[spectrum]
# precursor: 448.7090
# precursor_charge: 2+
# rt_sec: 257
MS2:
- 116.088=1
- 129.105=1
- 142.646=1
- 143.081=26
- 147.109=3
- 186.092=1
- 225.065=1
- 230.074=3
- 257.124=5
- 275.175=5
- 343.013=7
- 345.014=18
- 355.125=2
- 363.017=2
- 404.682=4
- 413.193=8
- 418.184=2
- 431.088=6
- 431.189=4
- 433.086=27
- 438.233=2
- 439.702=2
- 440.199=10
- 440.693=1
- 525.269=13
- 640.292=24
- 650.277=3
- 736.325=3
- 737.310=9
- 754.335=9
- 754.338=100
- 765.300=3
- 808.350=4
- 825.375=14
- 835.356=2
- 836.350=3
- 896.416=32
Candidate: AANDSYGAK (confidence 99%)
Molecular formula: C37H57N11O15
Calculated mass: 895.4036 Da
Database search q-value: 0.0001
Precursor neutral mass: 895.403 Da
Assignments: 754.338 is y(7); 896.416 is precursor; 143.081 is b(2); 640.292 is y(6); 825.375 is y(8); 525.269 is y(5); 440.199 is precursor-NH3 2+; 737.310 is y(7)-NH3; 413.193 is y(8) 2+; 275.175 is y(3); 257.124 is b(3); 808.350 is y(8)-NH3; 404.682 is y(8)-NH3 2+; 736.325 is y(7)-H2O; 438.233 is y(4); 439.702 is precursor-H2O 2+; 355.125 is b(4)-NH3

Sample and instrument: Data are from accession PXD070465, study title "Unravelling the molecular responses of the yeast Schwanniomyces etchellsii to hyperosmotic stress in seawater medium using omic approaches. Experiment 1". Conditions of this sample: organism: Schwanniomyces etchellsii; strain: CECT 11406; material: yeast cells. Enzymatic digestion was performed using trypsin. Instrument = TripleTOF 6600+.